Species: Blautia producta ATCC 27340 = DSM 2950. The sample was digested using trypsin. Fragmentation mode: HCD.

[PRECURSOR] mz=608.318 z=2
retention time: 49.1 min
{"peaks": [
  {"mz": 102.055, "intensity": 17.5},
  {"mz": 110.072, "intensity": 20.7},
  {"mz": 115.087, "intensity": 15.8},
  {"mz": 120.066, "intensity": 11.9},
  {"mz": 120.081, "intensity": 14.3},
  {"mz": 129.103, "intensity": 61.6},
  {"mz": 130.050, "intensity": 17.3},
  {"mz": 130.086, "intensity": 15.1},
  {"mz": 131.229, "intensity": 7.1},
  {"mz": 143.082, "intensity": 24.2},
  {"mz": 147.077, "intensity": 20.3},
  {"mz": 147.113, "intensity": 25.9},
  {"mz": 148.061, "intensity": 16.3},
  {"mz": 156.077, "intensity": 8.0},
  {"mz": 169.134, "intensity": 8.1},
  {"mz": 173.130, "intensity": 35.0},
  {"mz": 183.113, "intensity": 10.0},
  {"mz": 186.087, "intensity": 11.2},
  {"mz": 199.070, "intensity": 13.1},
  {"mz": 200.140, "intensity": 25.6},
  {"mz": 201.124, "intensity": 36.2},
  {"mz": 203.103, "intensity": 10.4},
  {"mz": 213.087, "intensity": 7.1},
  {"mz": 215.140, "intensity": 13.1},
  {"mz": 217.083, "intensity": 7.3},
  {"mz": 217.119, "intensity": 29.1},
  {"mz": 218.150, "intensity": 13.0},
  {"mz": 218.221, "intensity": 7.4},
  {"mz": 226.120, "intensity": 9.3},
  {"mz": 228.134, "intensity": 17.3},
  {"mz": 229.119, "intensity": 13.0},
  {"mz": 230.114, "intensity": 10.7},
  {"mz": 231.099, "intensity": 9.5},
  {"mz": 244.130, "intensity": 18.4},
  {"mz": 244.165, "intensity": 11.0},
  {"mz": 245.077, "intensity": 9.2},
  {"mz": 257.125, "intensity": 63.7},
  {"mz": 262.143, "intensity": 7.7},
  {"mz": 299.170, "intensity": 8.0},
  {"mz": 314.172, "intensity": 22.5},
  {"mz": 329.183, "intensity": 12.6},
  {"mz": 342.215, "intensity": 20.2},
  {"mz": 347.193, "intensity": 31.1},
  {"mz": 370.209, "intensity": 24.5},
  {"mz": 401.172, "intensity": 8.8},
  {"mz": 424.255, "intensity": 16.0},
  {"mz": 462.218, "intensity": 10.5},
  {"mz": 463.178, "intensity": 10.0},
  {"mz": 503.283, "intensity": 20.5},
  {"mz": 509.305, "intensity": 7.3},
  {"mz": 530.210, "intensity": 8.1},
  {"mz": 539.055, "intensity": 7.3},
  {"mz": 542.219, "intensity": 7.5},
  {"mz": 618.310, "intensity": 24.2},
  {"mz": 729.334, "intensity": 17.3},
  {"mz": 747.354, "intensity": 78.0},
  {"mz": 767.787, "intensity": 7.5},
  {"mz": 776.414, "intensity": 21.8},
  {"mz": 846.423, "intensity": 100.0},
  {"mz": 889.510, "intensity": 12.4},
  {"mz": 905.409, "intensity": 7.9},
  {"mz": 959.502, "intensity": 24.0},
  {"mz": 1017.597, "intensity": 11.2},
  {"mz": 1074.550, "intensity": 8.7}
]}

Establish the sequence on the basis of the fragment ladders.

The precursor's neutral mass is 1214.621 Da, given m/z 608.318 and charge 2+.

y series (read from the C-terminus; start 19.018, water plus a proton):
y1 147.113: +128.095 = K
y2 218.150: +71.037 = A
y3 347.193: +129.043 = E
y(n) 503.283: +156.090 = a gap, perhaps R, or G + V
y(n) 618.310: +115.027 = D
y(n) 747.354: +129.044 = E
y(n) 846.423: +99.069 = V
y(n) 959.502: +113.079 = L/I
Last y -> MH+ (whole peptide): 256.13 = a mass that would fit Q + Q

Reading from the N-terminal end, the b series starts at a proton (1.007):
b2 143.082: +142.075 = a mass that would fit A + A
b3 257.125: +114.043 = N
b4 370.209: +113.084 = L/I

Combined: [142.075]NLVED[156.090]EAK. These steps give only the mass of each gap. Mass does not tell L from I, so L stands for either.

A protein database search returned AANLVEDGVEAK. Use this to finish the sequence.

AA weighs 142.074, for the gap of 142.075.
GV weighs 156.090, for the gap of 156.090.
Total: 1214.614 Da calculated, 1214.621 Da from the precursor.

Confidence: fairly high
Fragment annotation:
* 147.113 = y1
* 218.150 = y2
* 347.193 = y3
* 503.283 = y5
* 618.310 = y6
* 747.354 = y7
* 846.423 = y8
* 959.502 = y9
* 143.082 = b2
* 257.125 = b3
* 370.209 = b4
* 129.103 = y1-H2O
* 130.086 = y1-NH3
* 200.140 = y2-H2O
* 201.124 = y2-NH3
* 329.183 = y3-H2O
* 115.087 = a2
* 342.215 = a4
* 186.087 = int AN
* 217.083 = int ED-CO
* 228.134 = int NL
* 229.119 = int VE
* 245.077 = int ED
* 299.170 = int ANL
* 102.055 = immonium E